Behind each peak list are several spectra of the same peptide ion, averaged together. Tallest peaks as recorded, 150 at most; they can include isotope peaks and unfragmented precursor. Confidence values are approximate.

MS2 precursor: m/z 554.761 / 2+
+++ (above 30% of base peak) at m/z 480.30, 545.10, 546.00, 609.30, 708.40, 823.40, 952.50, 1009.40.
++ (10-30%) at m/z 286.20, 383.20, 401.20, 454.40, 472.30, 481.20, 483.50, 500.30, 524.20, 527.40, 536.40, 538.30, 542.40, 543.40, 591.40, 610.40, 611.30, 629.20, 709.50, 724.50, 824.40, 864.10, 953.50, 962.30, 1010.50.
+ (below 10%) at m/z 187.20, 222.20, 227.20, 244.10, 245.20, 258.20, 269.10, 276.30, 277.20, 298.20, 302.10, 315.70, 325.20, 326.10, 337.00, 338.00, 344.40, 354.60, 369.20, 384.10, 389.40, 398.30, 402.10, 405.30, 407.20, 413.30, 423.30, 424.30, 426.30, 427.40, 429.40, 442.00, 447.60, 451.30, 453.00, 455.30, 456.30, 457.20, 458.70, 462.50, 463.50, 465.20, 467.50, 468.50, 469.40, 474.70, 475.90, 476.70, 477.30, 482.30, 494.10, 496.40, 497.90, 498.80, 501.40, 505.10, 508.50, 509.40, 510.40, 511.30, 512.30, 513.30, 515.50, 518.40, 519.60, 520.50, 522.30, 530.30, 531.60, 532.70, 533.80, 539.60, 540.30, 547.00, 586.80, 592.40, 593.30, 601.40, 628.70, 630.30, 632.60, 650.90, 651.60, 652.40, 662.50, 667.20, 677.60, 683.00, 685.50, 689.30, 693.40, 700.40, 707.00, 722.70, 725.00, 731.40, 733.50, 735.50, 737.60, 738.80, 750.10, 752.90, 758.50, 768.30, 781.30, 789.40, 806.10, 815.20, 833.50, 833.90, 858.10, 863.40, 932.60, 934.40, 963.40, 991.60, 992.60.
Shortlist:
1. VGEDVEGFEK	near certain
Molecular formula: C48H73N11O19
Share of listed intensity explained: 50%
Backbone bonds with an ion: 9 of 9
From protein: Zinc-type alcohol dehydrogenase-like protein C1773.06c (SPBC1773.06c, O94564)
Protein's organism: Schizosaccharomyces pombe
Order taken from the database: none
Identified fragments:
- y2 +EK, 276.30
- y3 +F, 423.30
- y4 +G, 480.30
- y5 +E, 609.30
- y6 +V, 708.40
- y7 +D, 823.40
- y8 +E, 952.50
- y8^2, 476.70
- y9 +G, 1009.40
- b3 +VGE, 286.20
- b4 +D, 401.20
- b5 +V, 500.30
- b6 +E, 629.20
- b8 +GF, 833.50
- b9 +E, 962.30
- y3-18, 405.30
- b4-18, 383.20
- a5, 472.30
- a3 or y2-18, 258.20
- parent-18^2, 546.00
- b4-18 M+1, 384.10
- b4 M+1, 402.10
- y3 M+1, 424.30
- y4 M+1, 481.20
- y5 M+1, 610.40
- b6 M+1, 630.30
- y6 M+1, 709.50
- y7 M+1, 824.40
- y8 M+1, 953.50
- b9 M+1, 963.40
- y9 M+1, 1010.50

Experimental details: Sampled organism(s): Schizosaccharomyces pombe. Fragmentation used: CID. Fragment m/z values are accurate only to about 0.5.